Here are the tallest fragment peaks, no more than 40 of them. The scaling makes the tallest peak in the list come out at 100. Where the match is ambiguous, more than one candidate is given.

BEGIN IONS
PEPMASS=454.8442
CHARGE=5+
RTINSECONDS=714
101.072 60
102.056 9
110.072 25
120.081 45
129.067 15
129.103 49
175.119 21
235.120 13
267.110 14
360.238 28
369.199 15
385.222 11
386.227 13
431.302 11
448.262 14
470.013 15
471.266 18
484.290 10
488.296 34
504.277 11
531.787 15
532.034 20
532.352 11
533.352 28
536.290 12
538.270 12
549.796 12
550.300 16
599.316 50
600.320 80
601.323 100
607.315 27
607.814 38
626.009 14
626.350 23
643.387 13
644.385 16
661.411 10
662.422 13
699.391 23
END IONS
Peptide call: GAEHPHLAQKPEVW[+31.9898]AVQGKR [0.35]
Precursor neutral mass: 2269.185 Da
What each peak is: 101.072 -> a2 | 102.056 -> Imm-E | 110.072 -> Imm-H | 129.067 -> b2 | 175.119 -> y1 | 360.238 -> y3 | 471.266 -> y4-NH3 | 488.296 -> y4 | 538.270 -> b14(3+) | 601.323 -> y10(2+) | 626.009 -> y16(3+)

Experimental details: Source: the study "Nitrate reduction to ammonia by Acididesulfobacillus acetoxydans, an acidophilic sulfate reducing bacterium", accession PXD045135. The origin of the sample is Acididesulfobacillus acetoxydans. Experimental condition: strain: DSM 29876; material: cells; medium: anoxic basal medium with glycerol and yeast extract; time: mid-exponential phase; treatment: sulfate as electron acceptor (20 mM sulfate). The peptides result from digestion with trypsin. Recorded with HCD fragmentation (instrument: Orbitrap Exploris 480).